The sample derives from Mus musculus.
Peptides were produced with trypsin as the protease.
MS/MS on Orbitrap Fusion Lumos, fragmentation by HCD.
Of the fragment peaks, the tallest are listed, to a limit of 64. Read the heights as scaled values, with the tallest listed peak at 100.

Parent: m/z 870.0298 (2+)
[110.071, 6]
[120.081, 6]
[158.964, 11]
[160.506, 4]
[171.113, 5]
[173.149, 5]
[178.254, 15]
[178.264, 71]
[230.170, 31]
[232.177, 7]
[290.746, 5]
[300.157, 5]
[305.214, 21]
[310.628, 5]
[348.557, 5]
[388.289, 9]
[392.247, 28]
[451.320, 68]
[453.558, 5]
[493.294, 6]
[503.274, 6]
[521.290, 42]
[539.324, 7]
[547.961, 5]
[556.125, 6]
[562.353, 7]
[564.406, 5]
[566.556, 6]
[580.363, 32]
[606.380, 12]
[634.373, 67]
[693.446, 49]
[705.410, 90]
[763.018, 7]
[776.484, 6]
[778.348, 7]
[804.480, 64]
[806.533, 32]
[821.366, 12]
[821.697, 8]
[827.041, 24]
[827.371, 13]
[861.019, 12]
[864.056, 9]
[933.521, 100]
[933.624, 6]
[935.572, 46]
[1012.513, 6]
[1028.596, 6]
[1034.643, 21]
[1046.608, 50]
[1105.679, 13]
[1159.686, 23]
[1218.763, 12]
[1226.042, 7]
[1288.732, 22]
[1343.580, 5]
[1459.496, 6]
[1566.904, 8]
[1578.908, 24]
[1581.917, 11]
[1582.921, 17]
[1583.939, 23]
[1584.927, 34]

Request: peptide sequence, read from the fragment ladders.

The 2+ precursor at m/z 870.0298 corresponds to a neutral mass of 1738.045 Da.

y series read C-terminus first; origin at water plus a proton (19.018):
y1 451.320: +432.302 = K(+304.21)
y2 580.363: +129.043 = E
y3 693.446: +113.083 = L/I
y4 806.533: +113.087 = L/I
y5 935.572: +129.039 = E
y6 1034.643: +99.071 = V
y7 1105.679: +71.036 = A
y8 1218.763: +113.084 = L/I
The last y ion falls 520.29 short of MH+, which corresponds to perhaps D + T, or E + S, after taking off the terminal +304.21 (order unknown)

b ladder, read from the N-terminal end, beginning with a proton (1.007):
b1 392.247: +391.240 = S with the terminal +304.21
b2 521.290: +129.043 = E
b3 634.373: +113.083 = L/I
b4 705.410: +71.037 = A
b5 804.480: +99.070 = V
b6 933.521: +129.041 = E
b7 1046.608: +113.087 = L/I
b8 1159.686: +113.078 = L/I
b9 1288.732: +129.046 = E
From the last b ion up to MH+ less water: 432.31 = K(+304.21)

[TMTpro]-SELAVEILEK[TMTpro], calculated mass 1738.037 Da, is the peptide that was matched. The mass differences alone cannot distinguish L from I.

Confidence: near certain, 99%
Fragment assignments: 171.113 is int. AV; 300.157 is int. AVE; 305.214 is cleaved tag; 392.247 is b1; 451.320 is y1; 493.294 is a2; 503.274 is b2-18; 521.290 is b2; 562.353 is y2-18; 580.363 is y2; 606.380 is a3; 634.373 is b3; 693.446 is y3; 705.410 is b4; 776.484 is a5; 804.480 is b5; 806.533 is y4; 861.019 is precursor-18(2+); 933.521 is b6; 935.572 is y5; 1028.596 is b7-18; 1034.643 is y6; 1046.608 is b7; 1105.679 is y7; 1159.686 is b8; 1218.763 is y8; 1288.732 is b9